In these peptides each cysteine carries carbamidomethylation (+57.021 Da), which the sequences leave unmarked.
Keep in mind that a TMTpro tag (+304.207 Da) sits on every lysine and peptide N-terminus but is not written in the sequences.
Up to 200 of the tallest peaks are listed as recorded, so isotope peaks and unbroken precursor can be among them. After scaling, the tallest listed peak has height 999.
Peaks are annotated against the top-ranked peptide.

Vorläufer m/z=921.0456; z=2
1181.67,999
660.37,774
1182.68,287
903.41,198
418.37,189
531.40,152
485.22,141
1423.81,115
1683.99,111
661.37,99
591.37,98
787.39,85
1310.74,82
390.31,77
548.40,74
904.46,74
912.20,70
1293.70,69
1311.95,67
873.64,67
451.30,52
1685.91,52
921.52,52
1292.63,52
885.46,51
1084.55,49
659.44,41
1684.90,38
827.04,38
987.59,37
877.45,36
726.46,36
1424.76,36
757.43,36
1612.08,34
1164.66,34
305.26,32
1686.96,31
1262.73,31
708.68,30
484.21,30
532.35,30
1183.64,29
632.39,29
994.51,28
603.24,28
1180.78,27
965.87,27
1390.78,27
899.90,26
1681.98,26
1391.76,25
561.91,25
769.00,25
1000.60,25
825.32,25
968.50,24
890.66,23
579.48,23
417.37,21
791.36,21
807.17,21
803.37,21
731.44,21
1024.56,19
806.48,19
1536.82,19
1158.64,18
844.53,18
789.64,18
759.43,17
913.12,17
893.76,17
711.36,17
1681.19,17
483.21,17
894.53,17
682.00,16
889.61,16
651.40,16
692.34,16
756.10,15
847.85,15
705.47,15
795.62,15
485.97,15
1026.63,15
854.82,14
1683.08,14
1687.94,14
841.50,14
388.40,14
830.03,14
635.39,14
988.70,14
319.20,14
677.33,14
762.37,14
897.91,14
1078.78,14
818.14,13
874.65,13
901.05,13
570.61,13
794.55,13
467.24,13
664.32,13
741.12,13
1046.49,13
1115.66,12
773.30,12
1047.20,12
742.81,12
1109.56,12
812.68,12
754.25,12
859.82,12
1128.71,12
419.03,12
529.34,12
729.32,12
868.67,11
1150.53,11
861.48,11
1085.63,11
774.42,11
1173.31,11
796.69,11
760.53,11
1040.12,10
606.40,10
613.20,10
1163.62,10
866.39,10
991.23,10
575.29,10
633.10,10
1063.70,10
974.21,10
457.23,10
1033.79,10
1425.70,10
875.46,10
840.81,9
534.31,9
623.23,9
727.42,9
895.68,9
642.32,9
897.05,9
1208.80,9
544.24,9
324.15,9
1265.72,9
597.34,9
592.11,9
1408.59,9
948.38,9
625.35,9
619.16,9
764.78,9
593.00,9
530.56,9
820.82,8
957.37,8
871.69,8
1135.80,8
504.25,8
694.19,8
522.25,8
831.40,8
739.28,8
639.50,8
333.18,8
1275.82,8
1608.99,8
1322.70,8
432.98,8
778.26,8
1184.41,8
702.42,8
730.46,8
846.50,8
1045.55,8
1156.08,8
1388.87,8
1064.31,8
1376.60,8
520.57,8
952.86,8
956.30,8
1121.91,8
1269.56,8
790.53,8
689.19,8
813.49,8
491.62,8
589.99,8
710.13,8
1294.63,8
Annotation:
451.30 y1 +K
579.48 y2 +Q
726.46 y3 +F
873.64 y4 +F
987.59 y5 +N
1084.55 y6 +P
1181.67 y7 +P
591.37 y7^2+
1310.74 y8 +E
1423.81 y9 +L
418.37 b1 +L
531.40 b2 +L
660.37 b3 +E
757.43 b4 +P
968.50 b6 +PN
1262.73 b8 +FF
1390.78 b9 +Q
1164.66 y7-17
1292.63 y8-18
1293.70 y8-17
390.31 a1
632.39 a3
912.20 precursor-18^2+
532.35 b2 13C
661.37 b3 13C
727.42 y3 13C
874.65 y4 13C
988.70 y5 13C
1085.63 y6 13C
1182.68 y7 13C
1294.63 y8-17 13C
1391.76 b9 13C
1424.76 y9 13C
Candidate sequences: {"LLEPPNFFQK": "99%"}
PTMs: only the fixed ones
Molecular formula: C76[13C]14H139N15[15N]4O21
Calculated mass: 1840.0744 Da
Bond coverage: 9 of 9
Species: Homo sapiens
Precursor neutral mass: 1840.077 Da

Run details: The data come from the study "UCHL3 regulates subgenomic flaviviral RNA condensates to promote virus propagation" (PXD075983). In terms of species, the sample is from Homo sapiens. Conditions of this sample: strain: HEK293; material: streptavidin pulldown of cell lysate; extract: biotinylated proteins (BASU proximity labelling, streptavidin enrichment); mixed conditions: ZIKV sfRNA-BoxB or control RNA motif, Zika virus or mock infection. The protease used was trypsin. Data were collected with CID fragmentation on Q Exactive HF. Low-resolution MS/MS; allow 0.5 m/z on fragment masses.